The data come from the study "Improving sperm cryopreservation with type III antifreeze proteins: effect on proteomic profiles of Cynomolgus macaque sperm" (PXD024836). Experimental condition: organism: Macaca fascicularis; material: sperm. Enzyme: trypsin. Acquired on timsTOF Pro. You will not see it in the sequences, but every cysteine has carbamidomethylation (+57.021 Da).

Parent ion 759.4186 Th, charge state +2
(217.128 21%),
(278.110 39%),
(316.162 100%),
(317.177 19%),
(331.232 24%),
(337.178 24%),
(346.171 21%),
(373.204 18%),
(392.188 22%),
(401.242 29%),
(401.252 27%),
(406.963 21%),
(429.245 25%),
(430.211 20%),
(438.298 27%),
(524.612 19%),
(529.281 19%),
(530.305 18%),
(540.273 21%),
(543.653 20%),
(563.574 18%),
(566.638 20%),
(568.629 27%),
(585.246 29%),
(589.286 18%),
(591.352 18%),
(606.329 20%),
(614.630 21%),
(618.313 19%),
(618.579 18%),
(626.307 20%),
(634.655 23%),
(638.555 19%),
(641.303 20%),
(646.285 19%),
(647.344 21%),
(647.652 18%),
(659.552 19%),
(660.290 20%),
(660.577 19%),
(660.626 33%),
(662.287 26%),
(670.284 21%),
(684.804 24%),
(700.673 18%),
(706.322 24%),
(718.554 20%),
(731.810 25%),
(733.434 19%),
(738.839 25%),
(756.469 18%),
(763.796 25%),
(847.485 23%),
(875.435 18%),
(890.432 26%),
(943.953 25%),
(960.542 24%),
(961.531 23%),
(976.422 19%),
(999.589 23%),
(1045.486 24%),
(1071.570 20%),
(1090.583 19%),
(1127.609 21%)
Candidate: PFAIEQVTGMLLAK
Estimated confidence: possible, 40%
Assigned peaks:
(217.128 21%) "a2",
(278.110 39%) "n/a",
(316.162 100%) "b3",
(317.177 19%) "n/a",
(331.232 24%) "y3",
(337.178 24%) "n/a",
(346.171 21%) "n/a",
(373.204 18%) "n/a",
(392.188 22%) "n/a",
(401.242 29%) "n/a",
(401.252 27%) "a4",
(406.963 21%) "n/a",
(429.245 25%) "b4",
(430.211 20%) "n/a",
(438.298 27%) "n/a",
(524.612 19%) "n/a",
(529.281 19%) "n/a",
(530.305 18%) "n/a",
(540.273 21%) "b5-H2O",
(543.653 20%) "n/a",
(563.574 18%) "n/a",
(566.638 20%) "n/a",
(568.629 27%) "n/a",
(585.246 29%) "n/a",
(589.286 18%) "n/a",
(591.352 18%) "n/a",
(606.329 20%) "n/a",
(614.630 21%) "n/a",
(618.313 19%) "n/a",
(618.579 18%) "n/a",
(626.307 20%) "n/a",
(634.655 23%) "n/a",
(638.555 19%) "n/a",
(641.303 20%) "n/a",
(646.285 19%) "n/a",
(647.344 21%) "n/a",
(647.652 18%) "n/a",
(659.552 19%) "n/a",
(660.290 20%) "n/a",
(660.577 19%) "n/a",
(660.626 33%) "n/a",
(662.287 26%) "n/a",
(670.284 21%) "n/a",
(684.804 24%) "n/a",
(700.673 18%) "n/a",
(706.322 24%) "n/a",
(718.554 20%) "n/a",
(731.810 25%) "n/a",
(733.434 19%) "y7",
(738.839 25%) "n/a",
(756.469 18%) "n/a",
(763.796 25%) "n/a",
(847.485 23%) "n/a",
(875.435 18%) "n/a",
(890.432 26%) "n/a",
(943.953 25%) "n/a",
(960.542 24%) "y9",
(961.531 23%) "n/a",
(976.422 19%) "n/a",
(999.589 23%) "n/a",
(1045.486 24%) "n/a",
(1071.570 20%) "y10-H2O",
(1090.583 19%) "n/a",
(1127.609 21%) "n/a"